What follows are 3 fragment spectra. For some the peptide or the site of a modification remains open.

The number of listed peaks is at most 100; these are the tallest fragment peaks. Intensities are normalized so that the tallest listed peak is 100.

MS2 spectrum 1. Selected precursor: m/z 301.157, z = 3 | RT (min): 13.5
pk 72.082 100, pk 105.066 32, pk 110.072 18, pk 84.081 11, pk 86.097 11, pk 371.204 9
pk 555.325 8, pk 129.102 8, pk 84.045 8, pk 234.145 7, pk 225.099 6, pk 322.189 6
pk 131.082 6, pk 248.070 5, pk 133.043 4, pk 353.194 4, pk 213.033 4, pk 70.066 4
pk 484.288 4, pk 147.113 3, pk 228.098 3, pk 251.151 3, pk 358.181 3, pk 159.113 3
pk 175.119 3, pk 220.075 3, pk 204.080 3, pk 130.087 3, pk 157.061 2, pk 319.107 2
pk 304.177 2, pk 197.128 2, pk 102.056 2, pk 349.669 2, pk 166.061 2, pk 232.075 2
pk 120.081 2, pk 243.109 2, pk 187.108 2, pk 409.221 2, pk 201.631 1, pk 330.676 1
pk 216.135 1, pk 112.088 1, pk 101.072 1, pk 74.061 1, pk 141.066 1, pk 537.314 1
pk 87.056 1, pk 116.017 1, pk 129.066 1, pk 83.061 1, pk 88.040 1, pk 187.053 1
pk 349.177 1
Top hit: VSC[Carbamidomethyl]AIHSK (0.99)
Matched peaks:
  72.08 immonium V
  74.06 y1²⁺
  84.08 immonium K-NH3
  86.10 immonium L/I
  110.07 immonium H
  129.10 y1-H2O
  130.09 y1-NH3
  133.04 immonium C(cam)
  147.11 y1
  159.11 a2
  187.11 b2
  204.08 int(C[Carbamidomethyl]A-CO)
  216.14 y2-H2O
  220.08 int(SC[Carbamidomethyl]-CO)
  225.10 int(HS)
  232.08 int(C[Carbamidomethyl]A)
  234.15 y2
  248.07 int(SC[Carbamidomethyl])
  251.15 int(IH)
  319.11 int(SC[Carbamidomethyl]A)
  322.19 int(AIH)
  349.18 y6-H2O²⁺
  349.67 y6-NH3²⁺
  353.19 y3-H2O
  358.18 y6²⁺
  371.20 y3
  409.22 int(AIHS)
  484.29 y4
  537.31 y5-H2O
  555.33 y5

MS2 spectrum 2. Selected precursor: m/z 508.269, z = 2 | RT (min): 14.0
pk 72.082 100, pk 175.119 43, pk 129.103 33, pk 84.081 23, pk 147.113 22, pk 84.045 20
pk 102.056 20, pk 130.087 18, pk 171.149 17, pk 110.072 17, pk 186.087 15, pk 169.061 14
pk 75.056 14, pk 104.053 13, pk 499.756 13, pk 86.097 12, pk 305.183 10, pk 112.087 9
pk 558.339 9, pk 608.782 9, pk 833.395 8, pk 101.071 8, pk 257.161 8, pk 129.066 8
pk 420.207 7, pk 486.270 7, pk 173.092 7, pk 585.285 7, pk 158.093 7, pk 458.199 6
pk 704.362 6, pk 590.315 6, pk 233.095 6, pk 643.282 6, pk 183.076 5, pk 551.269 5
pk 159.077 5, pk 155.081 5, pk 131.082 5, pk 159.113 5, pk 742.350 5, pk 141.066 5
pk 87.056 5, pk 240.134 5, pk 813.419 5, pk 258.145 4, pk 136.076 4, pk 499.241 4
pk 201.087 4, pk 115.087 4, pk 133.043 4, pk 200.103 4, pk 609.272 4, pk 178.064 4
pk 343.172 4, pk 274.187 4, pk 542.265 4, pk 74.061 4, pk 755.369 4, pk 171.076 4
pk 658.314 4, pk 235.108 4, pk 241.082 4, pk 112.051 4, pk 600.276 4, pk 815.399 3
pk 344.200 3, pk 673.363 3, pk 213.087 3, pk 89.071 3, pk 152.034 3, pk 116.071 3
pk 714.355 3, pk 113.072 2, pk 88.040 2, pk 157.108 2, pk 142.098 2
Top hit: RADDANVVR (0.98)
Matched peaks:
  72.08 immonium V
  87.06 immonium N
  88.04 immonium D
  112.09 immonium R-NH3
  157.11 y1-H2O
  158.09 y1-NH3
  175.12 y1
  257.16 y2-NH3
  274.19 y2
  343.17 b3
  458.20 b4
  499.76 prec-NH3²⁺
  558.34 y5
  643.28 b6
  673.36 y6
  714.36 a7
  742.35 b7

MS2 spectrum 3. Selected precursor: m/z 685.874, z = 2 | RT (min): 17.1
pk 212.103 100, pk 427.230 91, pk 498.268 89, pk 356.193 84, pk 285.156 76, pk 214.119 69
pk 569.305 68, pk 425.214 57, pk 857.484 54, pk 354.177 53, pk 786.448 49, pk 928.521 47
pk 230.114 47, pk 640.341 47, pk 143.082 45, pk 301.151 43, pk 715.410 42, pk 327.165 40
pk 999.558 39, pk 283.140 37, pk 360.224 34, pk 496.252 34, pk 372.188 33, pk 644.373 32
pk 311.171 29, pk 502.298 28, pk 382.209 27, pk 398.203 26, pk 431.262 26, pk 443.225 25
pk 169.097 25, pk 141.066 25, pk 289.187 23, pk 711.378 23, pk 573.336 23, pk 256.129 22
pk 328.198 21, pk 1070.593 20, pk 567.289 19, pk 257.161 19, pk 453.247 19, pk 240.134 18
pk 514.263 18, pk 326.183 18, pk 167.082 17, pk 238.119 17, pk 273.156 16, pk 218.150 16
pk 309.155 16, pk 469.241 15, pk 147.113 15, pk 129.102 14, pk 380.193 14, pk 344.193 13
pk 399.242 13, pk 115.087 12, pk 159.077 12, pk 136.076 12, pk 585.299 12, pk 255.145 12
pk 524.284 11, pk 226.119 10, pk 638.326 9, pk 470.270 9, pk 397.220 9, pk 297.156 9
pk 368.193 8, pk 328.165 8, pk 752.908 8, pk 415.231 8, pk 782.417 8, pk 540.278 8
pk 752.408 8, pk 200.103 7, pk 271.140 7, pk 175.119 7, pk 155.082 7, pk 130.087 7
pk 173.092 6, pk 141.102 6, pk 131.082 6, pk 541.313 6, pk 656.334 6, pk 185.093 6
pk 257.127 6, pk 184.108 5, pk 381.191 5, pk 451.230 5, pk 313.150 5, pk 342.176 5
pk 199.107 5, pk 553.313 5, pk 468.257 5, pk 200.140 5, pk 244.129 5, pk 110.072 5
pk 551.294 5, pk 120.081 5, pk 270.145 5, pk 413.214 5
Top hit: TQAALQQVLNER (0.45)
Matched peaks:
  175.12 y1
  212.10 b2-H2O
  230.11 b2
  273.16 a3
  283.14 b3-H2O
  301.15 b3
  344.19 a4
  354.18 b4-H2O
  372.19 b4
  514.26 y4-NH3
  999.56 y8
  1070.59 y9

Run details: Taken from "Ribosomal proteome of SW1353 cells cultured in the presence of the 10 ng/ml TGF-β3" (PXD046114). Sample: Homo sapiens. Digestion protease: trypsin. Data acquired on Q Exactive HF.